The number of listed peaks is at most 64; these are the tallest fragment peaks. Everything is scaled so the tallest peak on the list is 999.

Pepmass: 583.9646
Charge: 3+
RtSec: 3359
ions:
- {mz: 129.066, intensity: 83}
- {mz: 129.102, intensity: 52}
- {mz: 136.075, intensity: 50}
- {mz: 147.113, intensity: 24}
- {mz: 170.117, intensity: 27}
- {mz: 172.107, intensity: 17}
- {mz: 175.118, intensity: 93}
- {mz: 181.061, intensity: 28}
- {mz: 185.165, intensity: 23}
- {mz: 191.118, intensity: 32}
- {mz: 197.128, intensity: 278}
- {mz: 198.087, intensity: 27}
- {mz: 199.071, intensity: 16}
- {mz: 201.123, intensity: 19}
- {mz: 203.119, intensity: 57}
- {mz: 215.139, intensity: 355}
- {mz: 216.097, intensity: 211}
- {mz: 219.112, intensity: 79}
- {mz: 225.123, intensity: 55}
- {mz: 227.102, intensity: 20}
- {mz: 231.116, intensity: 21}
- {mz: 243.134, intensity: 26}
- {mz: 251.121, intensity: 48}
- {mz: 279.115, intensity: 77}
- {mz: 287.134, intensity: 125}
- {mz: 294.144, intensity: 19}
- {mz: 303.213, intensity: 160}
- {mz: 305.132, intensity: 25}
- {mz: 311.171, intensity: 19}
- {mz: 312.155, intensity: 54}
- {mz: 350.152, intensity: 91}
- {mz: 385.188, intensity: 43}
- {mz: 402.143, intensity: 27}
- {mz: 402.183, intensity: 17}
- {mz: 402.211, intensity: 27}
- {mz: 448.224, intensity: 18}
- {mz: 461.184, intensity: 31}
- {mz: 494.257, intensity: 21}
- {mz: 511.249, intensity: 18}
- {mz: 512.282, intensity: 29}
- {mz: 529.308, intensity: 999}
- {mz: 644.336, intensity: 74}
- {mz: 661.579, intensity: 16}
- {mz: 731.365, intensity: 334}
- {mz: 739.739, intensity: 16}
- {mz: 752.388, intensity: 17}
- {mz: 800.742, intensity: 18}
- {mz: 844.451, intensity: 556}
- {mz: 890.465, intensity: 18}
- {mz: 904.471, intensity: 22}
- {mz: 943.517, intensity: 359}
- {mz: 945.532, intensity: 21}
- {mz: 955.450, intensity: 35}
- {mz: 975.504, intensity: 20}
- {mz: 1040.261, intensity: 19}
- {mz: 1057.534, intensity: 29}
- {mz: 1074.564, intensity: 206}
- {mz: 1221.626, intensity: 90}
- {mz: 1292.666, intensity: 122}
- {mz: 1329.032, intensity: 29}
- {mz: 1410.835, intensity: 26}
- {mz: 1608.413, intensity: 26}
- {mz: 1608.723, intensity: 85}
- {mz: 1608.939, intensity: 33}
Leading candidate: EISQAFMVLSDPEKR 99%
Modifications: none
Chemical formula: C76H124N20O25S
Calculated mass: 1748.8767 Da
Share of listed intensity explained: 78%
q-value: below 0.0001
Protein's organism: Schistosoma mansoni
Fragment ions: 529.308 is y4; 844.451 is y7; 943.517 is y8; 215.139 is a2; 731.365 is y6; 216.097 is SQ internal; 1074.564 is y9; 303.213 is y2; 287.134 is SQA internal; 1292.666 is y11; 175.118 is y1; 350.152 is AFM internal; 1221.626 is y10; 219.112 is AF internal; 279.115 is FM internal; 644.336 is y5; 203.119 is MV-CO internal; 225.123 is b2-H2O; 312.155 is b3-H2O; 251.121 is FM-CO internal; 191.118 is AF-CO internal; 512.282 is y4-NH3; 1057.534 is y9-NH3; 198.087 is SQ-H2O internal; 243.134 is b2; 231.116 is MV internal; 227.102 is PE internal; 201.123 is IS internal; 511.249 is b5-H2O

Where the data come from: Organism of origin: Schistosoma mansoni. The sample: material: esophageal fragment of adult worm; time: adult, 45 days after mouse infection. The peptides come from proteins digested with trypsin. The instrument used was Q Exactive HF.